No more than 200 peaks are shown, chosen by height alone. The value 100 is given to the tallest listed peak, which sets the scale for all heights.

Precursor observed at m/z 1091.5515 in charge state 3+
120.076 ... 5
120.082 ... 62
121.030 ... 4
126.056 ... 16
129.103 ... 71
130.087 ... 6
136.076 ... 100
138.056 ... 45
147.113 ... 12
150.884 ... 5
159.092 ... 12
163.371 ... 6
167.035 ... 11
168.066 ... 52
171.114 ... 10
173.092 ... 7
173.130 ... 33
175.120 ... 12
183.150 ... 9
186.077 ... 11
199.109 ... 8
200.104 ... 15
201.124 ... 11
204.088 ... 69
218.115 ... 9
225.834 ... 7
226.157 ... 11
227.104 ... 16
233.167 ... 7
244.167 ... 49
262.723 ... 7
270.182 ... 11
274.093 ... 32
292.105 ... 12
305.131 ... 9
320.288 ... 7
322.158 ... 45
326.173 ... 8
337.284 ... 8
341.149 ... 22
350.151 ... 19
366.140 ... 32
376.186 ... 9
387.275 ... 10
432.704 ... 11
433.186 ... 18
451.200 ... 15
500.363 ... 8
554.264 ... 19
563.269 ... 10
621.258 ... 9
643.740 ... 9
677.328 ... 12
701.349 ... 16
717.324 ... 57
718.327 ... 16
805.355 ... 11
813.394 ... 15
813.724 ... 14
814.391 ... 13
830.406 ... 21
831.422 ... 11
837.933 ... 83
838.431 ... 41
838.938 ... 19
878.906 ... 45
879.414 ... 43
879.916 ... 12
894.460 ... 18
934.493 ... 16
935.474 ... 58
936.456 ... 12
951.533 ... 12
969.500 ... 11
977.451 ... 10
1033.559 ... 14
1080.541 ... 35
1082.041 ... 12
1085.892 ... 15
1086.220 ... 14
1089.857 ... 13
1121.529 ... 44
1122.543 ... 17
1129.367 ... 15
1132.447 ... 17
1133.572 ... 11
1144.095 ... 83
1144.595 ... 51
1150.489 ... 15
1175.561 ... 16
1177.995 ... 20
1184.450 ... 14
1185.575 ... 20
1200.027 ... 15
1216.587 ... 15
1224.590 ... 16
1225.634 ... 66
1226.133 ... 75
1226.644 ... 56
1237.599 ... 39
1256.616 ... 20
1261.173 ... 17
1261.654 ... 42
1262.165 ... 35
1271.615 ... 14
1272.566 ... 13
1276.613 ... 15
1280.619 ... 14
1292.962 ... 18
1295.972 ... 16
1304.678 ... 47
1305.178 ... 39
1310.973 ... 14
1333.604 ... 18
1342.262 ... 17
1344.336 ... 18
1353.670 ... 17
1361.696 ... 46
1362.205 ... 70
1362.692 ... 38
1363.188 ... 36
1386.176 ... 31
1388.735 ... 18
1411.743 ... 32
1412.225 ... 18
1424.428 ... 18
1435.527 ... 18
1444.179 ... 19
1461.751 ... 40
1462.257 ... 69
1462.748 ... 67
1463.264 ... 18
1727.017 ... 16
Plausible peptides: {"WYTVNSAYGDTIIIPC[+57.0215]RLDVPQNLMFGK with an M+1 precursor": 0.90}
PTMs: carbamidomethylation on C16 | Matched intensity: 41% | Bond coverage: 13 of 27 | Protein match: CD166 antigen (ALCAM, Q13740) | Residues: 28-55 | Taxon: Homo sapiens
Explained peaks: 136.076 imm Y, 1144.095 y20++, 837.933 y14++, 1226.133 y21++ isotope, 129.103 y1-H2O, 1362.205 y24++ isotope, 1462.257 y26++ isotope, 1462.748 y26++ 2nd isotope, 1225.634 y21++, 120.082 imm F, 1226.644 y21++ 2nd isotope, 1144.595 y20++ isotope, 1304.678 y23++, 1361.696 y24++, 322.158 a2, 1261.654 y11, 838.431 y14++ isotope, 1461.751 y26++, 1305.178 y23++ isotope, 838.938 y14++ 2nd isotope, 350.151 b2, 433.186 b3-H2O, 894.460 y15++, 1261.173 y22++, 934.493 y8, 451.200 b3, 1033.559 y9, 159.092 imm W, 147.113 y1, 805.355 b7-NH3, 130.087 y1-NH3

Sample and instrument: The biological source of the sample is Homo sapiens. Recorded for this sample: strain: MDA-MB-231 bone tropic 1833 subclone; material: conditioned medium (secretome); treatment: normoxia (21% oxygen); time: 24 h; medium: serum-free DMEM; method: label-free. Fragmentation type: HCD.